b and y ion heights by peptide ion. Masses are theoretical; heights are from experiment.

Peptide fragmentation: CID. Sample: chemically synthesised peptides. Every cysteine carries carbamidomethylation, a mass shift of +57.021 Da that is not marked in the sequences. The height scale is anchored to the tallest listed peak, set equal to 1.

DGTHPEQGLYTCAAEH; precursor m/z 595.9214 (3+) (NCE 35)
#1 285.119	0.06 y(2)
#2 294.116	0.06 y(5)²⁺
#3 344.640	0.31 y(6)²⁺
#4 356.156	0.13 y(3)
#5 383.162	0.06 b(7)²⁺
#6 411.162	0.15 b(4)
#7 426.171	0.52 y(7)²⁺
#8 427.194	0.37 y(4)
#9 468.215	1.00 b(9)²⁺
#10 482.713	0.08 y(8)²⁺
#11 508.215	0.13 b(5)
#12 511.224	0.12 y(9)²⁺
#13 549.746	0.65 b(10)²⁺
#14 575.253	0.38 y(10)²⁺
#15 587.224	0.69 y(5)
#16 600.270	0.17 b(11)²⁺
#17 637.258	0.08 b(6)
#18 639.775	0.04 y(11)²⁺
#19 680.285	0.31 b(12)²⁺
#20 688.272	0.98 y(6)
#21 715.804	0.19 b(13)²⁺
#22 751.322	0.19 b(14)²⁺
#23 756.830	0.04 y(13)²⁺
#24 765.316	0.13 b(7)
#25 807.354	0.23 y(14)²⁺
#26 815.844	0.23 b(15)²⁺
#27 822.338	0.37 b(8)
#28 835.865	0.08 y(15)²⁺
#29 851.335	0.79 y(7)
#30 935.422	0.60 b(9)
#31 964.419	0.02 y(8)
#32 1021.441	0.02 y(9)
#33 1098.485	0.13 b(10)
#34 1199.533	0.02 b(11)

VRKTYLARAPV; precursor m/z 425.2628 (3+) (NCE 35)
#1 215.139	0.06 y(2)
#2 243.163	0.03 b(4)²⁺
#3 256.177	0.03 b(2)
#4 257.161	0.02 y(5)²⁺
#5 286.176	0.03 y(3)
#6 313.703	0.09 y(6)²⁺
#7 324.695	0.10 b(5)²⁺
#8 381.237	0.22 b(6)²⁺
#9 384.272	0.26 b(3)
#10 395.235	0.08 y(7)²⁺
#11 416.756	0.24 b(7)²⁺
#12 442.277	0.15 y(4)
#13 445.758	0.02 y(8)²⁺
#14 485.319	0.07 b(4)
#15 494.806	0.10 b(8)²⁺
#16 509.806	0.03 y(9)²⁺
#17 513.314	1.00 y(5)
#18 530.325	0.34 b(9)²⁺
#19 578.851	0.04 b(10)²⁺
#20 587.856	0.12 y(10)²⁺
#21 626.398	0.38 y(6)
#22 648.383	0.08 b(5)
#23 789.462	0.04 y(7)

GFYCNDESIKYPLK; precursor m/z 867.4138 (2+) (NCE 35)
#1 260.197	0.02 y(2)
#2 357.250	0.57 y(3)
#3 368.160	0.05 b(3)
#4 520.313	0.63 y(4)
#5 528.191	0.02 b(4)
#6 603.822	0.04 y(10)²⁺
#7 642.234	0.02 b(5)
#8 648.408	0.37 y(5)
#9 683.837	0.47 y(11)²⁺
#10 737.819	0.02 b(12)²⁺
#11 757.261	0.18 b(6)
#12 761.492	0.17 y(6)
#13 765.369	1.00 y(12)²⁺
#14 794.361	0.03 b(13)²⁺
#15 838.903	0.05 y(13)²⁺
#16 848.524	0.32 y(7)
#17 886.304	0.03 b(7)
#18 973.336	0.04 b(8)
#19 977.567	0.41 y(8)
#20 1086.420	0.17 b(9)
#21 1092.594	0.25 y(9)
#22 1206.636	0.39 y(10)
#23 1214.515	0.09 b(10)
#24 1366.667	0.23 y(11)
#25 1377.578	0.83 b(11)
#26 1474.631	0.02 b(12)
#27 1529.730	0.05 y(12)
#28 1587.715	0.17 b(13)